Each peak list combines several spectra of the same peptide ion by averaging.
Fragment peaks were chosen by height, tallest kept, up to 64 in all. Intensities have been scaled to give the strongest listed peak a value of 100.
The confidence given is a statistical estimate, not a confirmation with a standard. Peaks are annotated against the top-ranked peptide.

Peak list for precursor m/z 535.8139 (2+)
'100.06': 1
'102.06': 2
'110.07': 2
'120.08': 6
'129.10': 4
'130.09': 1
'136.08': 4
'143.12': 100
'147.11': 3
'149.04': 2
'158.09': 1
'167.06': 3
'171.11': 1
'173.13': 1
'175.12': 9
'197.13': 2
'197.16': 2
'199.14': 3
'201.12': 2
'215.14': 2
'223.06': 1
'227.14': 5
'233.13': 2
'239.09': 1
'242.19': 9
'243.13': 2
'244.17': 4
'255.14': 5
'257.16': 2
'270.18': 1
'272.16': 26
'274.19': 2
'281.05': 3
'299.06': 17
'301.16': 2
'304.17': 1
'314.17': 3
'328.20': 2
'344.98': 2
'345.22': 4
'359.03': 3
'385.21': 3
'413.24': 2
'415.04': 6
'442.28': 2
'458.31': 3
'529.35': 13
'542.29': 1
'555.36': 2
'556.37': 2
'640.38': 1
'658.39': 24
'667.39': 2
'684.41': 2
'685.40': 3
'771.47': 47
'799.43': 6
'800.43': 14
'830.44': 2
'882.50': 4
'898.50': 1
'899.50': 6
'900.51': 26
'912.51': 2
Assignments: y_1 = 175.12, y_2 = 274.19, y_3 = 345.22, y_4 = 458.31, y_5 = 529.35, y_6 = 658.39, y_7 = 771.47, y_8 = 900.51, b_1 = 171.11, b_3 = 413.24, b_4 = 542.29, y_1-NH3 = 158.09, y_2-NH3 = 257.16, y_3-NH3 = 328.20, y_6-H2O = 640.38, y_8-H2O = 882.50, a_1 = 143.12, a_2 = 272.16, int. EI-CO = 215.14, int. EI = 243.13, int. IEA = 314.17, int. EAIA = 385.21, immonium E = 102.06
Likeliest peptide: [+57.0215]-LEIEAIAVR
Conf.: 50%
Runners-up: [+57.0215]-IEIEAIAVR (confidence 50%)

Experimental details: Species sampled: Escherichia coli. Ion dissociation was performed by HCD.